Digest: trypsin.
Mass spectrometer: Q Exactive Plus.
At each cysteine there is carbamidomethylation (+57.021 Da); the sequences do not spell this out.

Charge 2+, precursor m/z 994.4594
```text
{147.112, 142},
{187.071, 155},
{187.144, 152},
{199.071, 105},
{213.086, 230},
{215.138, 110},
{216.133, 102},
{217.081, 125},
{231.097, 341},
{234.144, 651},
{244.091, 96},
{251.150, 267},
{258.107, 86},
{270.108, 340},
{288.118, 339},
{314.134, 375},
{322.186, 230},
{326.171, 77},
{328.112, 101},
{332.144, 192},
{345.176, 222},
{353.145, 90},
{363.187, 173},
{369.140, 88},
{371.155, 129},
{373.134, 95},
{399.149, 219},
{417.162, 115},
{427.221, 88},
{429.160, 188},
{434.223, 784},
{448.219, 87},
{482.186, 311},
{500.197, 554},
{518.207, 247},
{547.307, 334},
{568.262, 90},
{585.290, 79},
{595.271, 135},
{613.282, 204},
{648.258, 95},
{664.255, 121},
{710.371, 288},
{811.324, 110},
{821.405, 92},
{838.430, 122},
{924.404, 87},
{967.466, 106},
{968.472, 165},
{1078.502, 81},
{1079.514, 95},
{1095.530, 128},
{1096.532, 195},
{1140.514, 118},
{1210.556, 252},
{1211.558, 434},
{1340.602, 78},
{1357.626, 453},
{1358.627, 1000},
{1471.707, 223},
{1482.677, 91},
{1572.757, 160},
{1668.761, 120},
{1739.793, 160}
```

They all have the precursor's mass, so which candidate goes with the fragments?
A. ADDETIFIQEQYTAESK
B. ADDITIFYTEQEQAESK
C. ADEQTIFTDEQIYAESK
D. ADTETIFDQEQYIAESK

(D)
Count the b and y ions that match: 5 for A, 5 for B, 8 for C and 15 for D.

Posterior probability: 99%
Fragment assignments:
y4+: 434.22
y2+: 234.14
b5-H2O+: 500.20
y11+: 1357.63
internal-TET-H2O: 314.13
internal-TE: 231.10
b3-H2O+: 270.11
b3+: 288.12
y5+: 547.31
y6+: 710.37
y10+: 1210.56
b5+: 518.21
internal-TE-H2O: 213.09
y3-H2O+: 345.18
b4-H2O+: 399.15
b6-H2O+: 613.28
internal-TET: 332.14
y3+: 363.19
b2+: 187.07
internal-TI-CO: 187.14
y1+: 147.11
y9+: 1095.53
internal-DT: 217.08
y7+: 838.43
b4+: 417.16
internal-TI: 215.14
y8+: 967.47
internal-DT-H2O: 199.07
y2-H2O+: 216.13
internal-DQ: 244.09
y9-NH3+ M+1: 1079.51
internal-DQE: 373.13
y7-NH3+: 821.41
internal-QE: 258.11
y9-NH3+: 1078.50
y11-NH3+: 1340.60